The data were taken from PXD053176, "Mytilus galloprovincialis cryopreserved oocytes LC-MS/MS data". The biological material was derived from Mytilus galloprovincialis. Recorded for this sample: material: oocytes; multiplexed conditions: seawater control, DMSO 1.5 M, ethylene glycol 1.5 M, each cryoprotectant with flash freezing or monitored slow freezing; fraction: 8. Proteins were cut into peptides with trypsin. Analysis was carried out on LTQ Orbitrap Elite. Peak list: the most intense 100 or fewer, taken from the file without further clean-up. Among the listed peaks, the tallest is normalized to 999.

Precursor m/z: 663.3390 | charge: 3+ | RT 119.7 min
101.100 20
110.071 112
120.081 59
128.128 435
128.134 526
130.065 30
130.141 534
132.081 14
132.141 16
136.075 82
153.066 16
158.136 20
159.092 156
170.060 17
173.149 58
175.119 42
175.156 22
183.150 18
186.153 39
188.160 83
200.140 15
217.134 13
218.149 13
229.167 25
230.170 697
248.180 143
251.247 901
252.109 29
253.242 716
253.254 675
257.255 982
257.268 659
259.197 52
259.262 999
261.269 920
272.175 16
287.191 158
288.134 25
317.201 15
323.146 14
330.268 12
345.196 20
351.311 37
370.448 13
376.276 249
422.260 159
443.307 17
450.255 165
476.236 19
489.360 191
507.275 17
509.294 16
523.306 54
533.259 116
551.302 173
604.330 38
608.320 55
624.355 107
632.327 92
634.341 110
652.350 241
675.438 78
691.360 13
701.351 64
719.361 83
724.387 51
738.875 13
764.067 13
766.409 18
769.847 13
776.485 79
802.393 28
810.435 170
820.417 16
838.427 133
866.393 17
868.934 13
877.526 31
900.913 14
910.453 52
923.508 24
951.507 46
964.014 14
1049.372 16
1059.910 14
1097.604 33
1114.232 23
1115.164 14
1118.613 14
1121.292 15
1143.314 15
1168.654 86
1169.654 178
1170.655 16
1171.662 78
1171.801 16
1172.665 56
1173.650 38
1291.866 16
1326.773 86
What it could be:
1. [+229.1629]-DMGVSM[+15.9949]VIWANHNLR 0.90
Modified residues: a TMT 6/10/11-plex tag on the N-terminus and oxidation on M6
Formula: C83[13C]4H139N24[15N]O24S2
Precursor error: -1.0 ppm
Bonds covered: 9 of 14
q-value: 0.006
From protein: phosphoenolpyruvate mutase (MGAL_10B037203, A0A8B6HP01)
Taxon: Mytilus galloprovincialis
Order taken from the database: V7-I8, A10-L14
Peak labels:
  110.07 imm. H
  128.13 reporter ion
  128.13 reporter ion
  130.14 reporter ion
  159.09 imm. W
  175.12 y1
  230.17 tag ion
  317.20 a1
  345.20 b1
  476.24 b2
  533.26 b3
  604.33 a4
  632.33 b4
  691.36 a5
  701.35 b5-H2O
  719.36 b5
  724.39 y6
  802.39 b6-CH4SO
  866.39 b6
  910.45 y7
Likely also present: [+229.1629]-GYTTWLK[+229.1629] (2+, m/z 663.89): y1 376.28, b2 450.26, y2 489.36, b3 551.30, b4 652.35, y3 675.44, y4 776.49, b5 838.43, b6 951.51